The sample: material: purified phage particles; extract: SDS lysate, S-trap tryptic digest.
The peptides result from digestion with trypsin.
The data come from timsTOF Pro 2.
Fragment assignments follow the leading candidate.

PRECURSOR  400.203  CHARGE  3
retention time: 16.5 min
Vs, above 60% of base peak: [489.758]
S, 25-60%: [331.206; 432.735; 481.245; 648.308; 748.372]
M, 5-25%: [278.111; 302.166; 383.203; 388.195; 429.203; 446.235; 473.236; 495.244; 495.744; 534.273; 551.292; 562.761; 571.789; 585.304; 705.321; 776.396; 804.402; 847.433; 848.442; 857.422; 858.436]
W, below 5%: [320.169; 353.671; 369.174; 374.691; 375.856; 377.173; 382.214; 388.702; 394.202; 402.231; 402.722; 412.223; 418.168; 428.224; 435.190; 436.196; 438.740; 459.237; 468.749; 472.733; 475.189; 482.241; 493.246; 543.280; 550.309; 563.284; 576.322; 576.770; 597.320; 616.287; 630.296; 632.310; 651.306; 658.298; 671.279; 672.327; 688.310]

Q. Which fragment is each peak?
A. 331.206 is y3, 446.235 is y4, 383.203 is y6 2+, 432.735 is y7 2+, 489.758 is y8 2+, 428.224 is y4-H2O, 429.203 is y4-NH3, 585.304 is y5-NH3, 748.372 is y6-NH3, 374.691 is y6-NH3 2+, 847.433 is y7-NH3, 481.245 is y8-NH3 2+, 394.202 is parent-H2O 3+, 278.111 is int. YN, 320.169 is int. YR

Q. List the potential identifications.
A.
1. GYNVYRN[+0.9840]GVR [0.98]